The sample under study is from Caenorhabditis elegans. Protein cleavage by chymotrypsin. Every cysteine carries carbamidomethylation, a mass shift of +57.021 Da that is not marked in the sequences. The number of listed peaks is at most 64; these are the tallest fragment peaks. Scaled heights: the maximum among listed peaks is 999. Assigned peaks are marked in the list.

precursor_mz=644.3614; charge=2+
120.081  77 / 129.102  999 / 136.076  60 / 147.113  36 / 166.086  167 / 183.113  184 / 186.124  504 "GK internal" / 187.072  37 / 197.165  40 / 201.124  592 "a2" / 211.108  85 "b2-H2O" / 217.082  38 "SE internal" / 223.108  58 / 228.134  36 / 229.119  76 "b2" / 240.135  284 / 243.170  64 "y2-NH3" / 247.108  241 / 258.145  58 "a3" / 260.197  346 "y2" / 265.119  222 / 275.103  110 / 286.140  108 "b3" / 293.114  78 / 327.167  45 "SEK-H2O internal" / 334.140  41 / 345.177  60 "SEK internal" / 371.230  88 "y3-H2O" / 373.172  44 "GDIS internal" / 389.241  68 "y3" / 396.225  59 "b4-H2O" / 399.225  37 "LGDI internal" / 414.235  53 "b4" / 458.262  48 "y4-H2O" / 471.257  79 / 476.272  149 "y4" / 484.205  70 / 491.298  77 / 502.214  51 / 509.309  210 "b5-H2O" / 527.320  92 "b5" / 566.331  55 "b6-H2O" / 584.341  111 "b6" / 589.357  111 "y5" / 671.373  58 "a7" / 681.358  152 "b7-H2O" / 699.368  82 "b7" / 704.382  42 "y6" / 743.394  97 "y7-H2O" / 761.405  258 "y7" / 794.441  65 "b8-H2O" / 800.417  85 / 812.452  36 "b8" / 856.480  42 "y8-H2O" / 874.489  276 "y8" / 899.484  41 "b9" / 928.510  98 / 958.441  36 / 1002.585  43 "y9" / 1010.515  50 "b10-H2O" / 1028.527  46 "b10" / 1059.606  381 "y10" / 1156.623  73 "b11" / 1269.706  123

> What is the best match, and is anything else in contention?
EVGKLGDISEKL
Estimated probability: 99%

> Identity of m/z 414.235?
For m/z 414.235, the assignment is b4: the first 4 residues (EVGK), charge 1+.

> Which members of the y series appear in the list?
y2, y3, y4, y5, y6, y7, y8, y9 and y10.

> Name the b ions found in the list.
b2, b3, b4, b5, b6, b7, b8, b9, b10 and b11.

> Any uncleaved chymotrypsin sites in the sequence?
It contains 1, located after L5.